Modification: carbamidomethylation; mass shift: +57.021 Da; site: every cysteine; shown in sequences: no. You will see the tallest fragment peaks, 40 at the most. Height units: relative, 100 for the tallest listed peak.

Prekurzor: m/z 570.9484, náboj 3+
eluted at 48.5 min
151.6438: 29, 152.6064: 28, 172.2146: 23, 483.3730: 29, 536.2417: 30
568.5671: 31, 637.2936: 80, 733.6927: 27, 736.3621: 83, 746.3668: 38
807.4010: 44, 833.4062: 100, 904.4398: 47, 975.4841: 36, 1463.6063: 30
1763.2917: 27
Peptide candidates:
- RYTDTVAASDEEVVR (confidence 90%)
PTMs: none
Monoisotopic mass: 1709.8220 Da
Error: +0.8 ppm
Backbone bonds with an ion: 6 of 14
Organism: Hypsibius exemplaris
Residues the ladder does not order: R1-D4, D10-R15
Ion assignments: 536.2417 -> b4, 637.2936 -> b5, 736.3621 -> b6, 746.3668 -> y6, 807.4010 -> b7, 833.4062 -> y7, 904.4398 -> y8, 975.4841 -> y9

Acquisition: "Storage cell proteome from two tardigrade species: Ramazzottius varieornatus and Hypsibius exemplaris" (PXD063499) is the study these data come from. Species listed for the study: Ramazzottius varieornatus and Hypsibius exemplaris. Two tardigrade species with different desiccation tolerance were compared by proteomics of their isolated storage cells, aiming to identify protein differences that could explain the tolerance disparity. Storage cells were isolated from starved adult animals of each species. Experimental condition: material: storage cells; treatment: starved 48 h. Proteolytic enzyme: trypsin. Mass spectrometer: Orbitrap Exploris 480. Fragmentation method: HCD.